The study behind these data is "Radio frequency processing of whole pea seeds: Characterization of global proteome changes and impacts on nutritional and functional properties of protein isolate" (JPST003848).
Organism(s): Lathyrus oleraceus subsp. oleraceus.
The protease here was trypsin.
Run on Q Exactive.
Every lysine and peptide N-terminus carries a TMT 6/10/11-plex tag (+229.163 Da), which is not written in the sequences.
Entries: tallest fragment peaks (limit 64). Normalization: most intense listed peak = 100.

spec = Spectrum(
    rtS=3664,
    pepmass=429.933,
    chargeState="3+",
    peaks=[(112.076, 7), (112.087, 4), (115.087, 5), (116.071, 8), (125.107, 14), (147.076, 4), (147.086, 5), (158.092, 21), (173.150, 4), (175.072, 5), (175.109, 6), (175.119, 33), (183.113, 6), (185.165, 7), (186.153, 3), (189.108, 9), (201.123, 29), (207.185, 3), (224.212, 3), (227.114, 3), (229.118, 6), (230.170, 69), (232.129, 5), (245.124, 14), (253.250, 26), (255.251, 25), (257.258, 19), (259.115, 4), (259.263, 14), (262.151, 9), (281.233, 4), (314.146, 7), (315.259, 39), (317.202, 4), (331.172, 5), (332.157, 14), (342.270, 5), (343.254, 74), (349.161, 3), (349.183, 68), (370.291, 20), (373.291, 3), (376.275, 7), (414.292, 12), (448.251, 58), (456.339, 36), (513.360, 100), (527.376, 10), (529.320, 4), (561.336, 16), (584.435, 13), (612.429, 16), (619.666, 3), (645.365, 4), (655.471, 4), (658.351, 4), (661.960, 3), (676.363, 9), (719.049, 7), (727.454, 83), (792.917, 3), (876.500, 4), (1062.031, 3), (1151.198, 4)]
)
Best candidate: IIGVDLVSSR 99%
Chemical formula: C54[13C]4H103N14[15N]O17
Theoretical neutral mass: 1286.7761 Da
Cleavages seen: 9 of 9
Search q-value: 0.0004
Annotation:
- Imm-R-NH3, 112.09
- int SS-CO, 147.08
- y1-NH3, 158.09
- int SS, 175.07
- y1, 175.12
- int DL-CO, 201.12
- int DL, 229.12
- tag ion, 230.17
- y2-NH3, 245.12
- y2, 262.15
- a1, 315.26
- y3-H2O, 331.17
- y3-NH3, 332.16
- b1, 343.25
- y3, 349.18
- y4, 448.25
- b2, 456.34
- b3, 513.36
- y5, 561.34
- a4, 584.44
- b4, 612.43
- y6-H2O, 658.35
- y6, 676.36
- b5, 727.45